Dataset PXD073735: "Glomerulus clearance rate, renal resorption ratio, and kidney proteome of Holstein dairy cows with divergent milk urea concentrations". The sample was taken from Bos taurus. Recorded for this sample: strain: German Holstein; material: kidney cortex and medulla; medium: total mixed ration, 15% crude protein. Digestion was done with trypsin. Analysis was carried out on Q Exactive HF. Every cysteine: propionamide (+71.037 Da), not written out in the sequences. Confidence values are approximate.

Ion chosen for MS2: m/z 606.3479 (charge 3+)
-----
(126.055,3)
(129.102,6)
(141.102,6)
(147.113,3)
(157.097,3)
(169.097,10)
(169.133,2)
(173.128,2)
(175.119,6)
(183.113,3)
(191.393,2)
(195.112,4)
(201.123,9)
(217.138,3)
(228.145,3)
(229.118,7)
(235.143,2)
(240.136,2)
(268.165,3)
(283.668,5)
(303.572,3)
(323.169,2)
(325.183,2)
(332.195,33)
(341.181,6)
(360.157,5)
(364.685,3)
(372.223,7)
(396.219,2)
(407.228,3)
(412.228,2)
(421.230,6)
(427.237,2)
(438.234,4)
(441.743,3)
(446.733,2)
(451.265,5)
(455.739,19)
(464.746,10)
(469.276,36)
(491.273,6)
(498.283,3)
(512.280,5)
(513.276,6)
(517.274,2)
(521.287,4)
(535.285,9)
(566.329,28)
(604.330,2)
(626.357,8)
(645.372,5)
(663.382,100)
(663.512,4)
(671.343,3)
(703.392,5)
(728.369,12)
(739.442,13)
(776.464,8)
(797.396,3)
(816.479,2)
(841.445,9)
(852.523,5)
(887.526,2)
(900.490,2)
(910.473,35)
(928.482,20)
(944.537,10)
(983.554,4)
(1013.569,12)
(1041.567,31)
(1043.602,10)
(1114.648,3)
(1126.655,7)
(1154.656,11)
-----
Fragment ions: 147.113 is y1 +K; 372.223 is y4 +PGA; 469.276 is y5 +P; 235.143 is y5++; 566.329 is y6 +P; 283.668 is y6++; 663.382 is y7 +P; 332.195 is y7++; 776.464 is y8 +L; 498.283 is y16+++; 228.145 is b2 +AR; 513.276 is b5 +PTS; 671.343 is b7 +TG; 728.369 is b8 +G; 364.685 is b8++; 841.445 is b9 +L; 421.230 is b9++; 928.482 is b10 +S; 464.746 is b10++; 1041.567 is b11 +L; 521.287 is b11++; 1154.656 is b12 +L; 626.357 is b13++ +P; 129.102 is y1-H2O; 201.123 is y2-NH3; 412.228 is b9-H2O++; 910.473 is b10-H2O; 455.739 is b10-H2O++; 512.280 is b11-H2O++; 900.490 is a10; 1013.569 is a11; 1126.655 is a12; 195.112 is int(PP); 323.169 is int(PPGA); 517.274 is int(PPPPGA)
Candidate: ARPTSTGGLSLLPPPPGAK
Confidence: 99%
Other candidates: none found
Chemical formula: C81H137N23O24
Error: +0.7 ppm
Explained intensity: 73%
Bond coverage: 13 of 18
Taxon: Bos taurus
Measured neutral mass: 1816.022 Da